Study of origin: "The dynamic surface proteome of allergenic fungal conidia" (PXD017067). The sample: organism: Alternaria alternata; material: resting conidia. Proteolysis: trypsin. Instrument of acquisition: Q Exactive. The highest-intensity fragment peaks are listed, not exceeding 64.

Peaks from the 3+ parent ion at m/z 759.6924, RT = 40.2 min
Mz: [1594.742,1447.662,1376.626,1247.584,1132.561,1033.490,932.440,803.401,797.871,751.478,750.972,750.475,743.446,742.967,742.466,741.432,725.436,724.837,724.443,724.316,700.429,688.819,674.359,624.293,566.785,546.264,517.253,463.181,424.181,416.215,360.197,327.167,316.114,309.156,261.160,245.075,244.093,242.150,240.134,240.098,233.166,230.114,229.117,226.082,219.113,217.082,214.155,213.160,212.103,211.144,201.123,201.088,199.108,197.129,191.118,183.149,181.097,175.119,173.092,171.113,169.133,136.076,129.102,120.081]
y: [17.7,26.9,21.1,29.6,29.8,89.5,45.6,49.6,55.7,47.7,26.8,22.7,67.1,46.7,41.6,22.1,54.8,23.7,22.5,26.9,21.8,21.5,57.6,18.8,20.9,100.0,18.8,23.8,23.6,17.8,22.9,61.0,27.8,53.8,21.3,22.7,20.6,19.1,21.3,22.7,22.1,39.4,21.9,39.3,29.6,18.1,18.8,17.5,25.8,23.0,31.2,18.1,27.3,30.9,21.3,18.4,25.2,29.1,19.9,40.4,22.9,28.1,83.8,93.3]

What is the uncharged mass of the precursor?
2276.055 Da [(m/z − 1.00728) × 3].

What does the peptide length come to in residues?
It has 20 residues.

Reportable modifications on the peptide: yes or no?
Yes, the peptide has acetylation on the N-terminus.

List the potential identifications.
- [Acetyl]-SNPTQIFAEDVTEEKGENAR (99%)

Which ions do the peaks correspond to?
F immonium at 120.081, y1 at 175.119, b2-H2O at 226.082, b2 at 244.093, int(PTQ-H2O) at 309.156, int(AED) at 316.114, int(PTQ) at 327.167, y3 at 360.197, b4-H2O at 424.181, int(FAED) at 463.181, y9^2+ at 517.253, y5 at 546.264, y10^2+ at 566.785, y11^2+ at 624.293, y6 at 674.359, y12^2+ at 688.819, y14^2+ at 797.871, y7 at 803.401, y8 at 932.440, y9 at 1033.490, y10 at 1132.561, y11 at 1247.584, y12 at 1376.626, y13 at 1447.662, y14 at 1594.742

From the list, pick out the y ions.
y1, y3, y5, y6, y7, y8, y9, y10, y11, y12, y13 and y14.

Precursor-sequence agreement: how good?
Compared with the calculated m/z (759.6925), the error amounts to -0.1 ppm.